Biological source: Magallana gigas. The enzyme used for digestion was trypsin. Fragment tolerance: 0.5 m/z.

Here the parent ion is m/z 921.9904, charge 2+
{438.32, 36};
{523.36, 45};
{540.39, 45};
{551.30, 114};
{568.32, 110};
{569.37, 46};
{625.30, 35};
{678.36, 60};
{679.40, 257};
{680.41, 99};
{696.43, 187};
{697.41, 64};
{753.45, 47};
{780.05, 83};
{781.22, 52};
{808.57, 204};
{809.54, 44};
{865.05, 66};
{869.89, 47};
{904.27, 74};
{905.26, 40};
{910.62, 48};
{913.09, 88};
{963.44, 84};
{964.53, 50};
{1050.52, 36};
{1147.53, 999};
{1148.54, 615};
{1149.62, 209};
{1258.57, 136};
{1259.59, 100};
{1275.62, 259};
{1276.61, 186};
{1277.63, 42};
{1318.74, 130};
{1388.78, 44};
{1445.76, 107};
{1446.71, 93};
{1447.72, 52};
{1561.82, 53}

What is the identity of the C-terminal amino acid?
R, that is, arginine.

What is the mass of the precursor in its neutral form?
It comes to 1841.966 Da, via (m/z − 1.00728) × 2.

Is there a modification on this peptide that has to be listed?
The answer is no.

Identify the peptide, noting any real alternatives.
NLGLGIQPSPIQYDATR (confident)

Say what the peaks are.
b5-NH3 (438.32); a6 (540.39); b6-NH3 (551.30); b6 (568.32); b6 13C (569.37); y5 (625.30); b7-H2O (678.36); b7-NH3 (679.40); b7-NH3 13C (680.41); b7 (696.43); b7 13C (697.41); y6 (753.45); y14 2+ (780.05); y15 2+ (808.57); y16 2+ (865.05); parent-H2O 2+ (913.09); y8 (963.44); y8 13C (964.53); y9 (1050.52); y10 (1147.53); y10 13C (1148.54); y11-NH3 (1258.57); y11-NH3 13C (1259.59); y11 (1275.62); y11 13C (1276.61); y12 (1388.78); y13 (1445.76); y13 13C (1446.71)

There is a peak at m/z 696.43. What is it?
m/z 696.43: b7, the first 7 residues (NLGLGIQ), charge 1+.

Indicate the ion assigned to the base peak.
It is y10 at m/z 1147.53: the last 10 residues (PSPIQYDATR), charge 1+.

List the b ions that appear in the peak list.
b6 and b7.

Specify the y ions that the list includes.
y5, y6, y8, y9, y10, y11, y12, y13, y14, y15 and y16.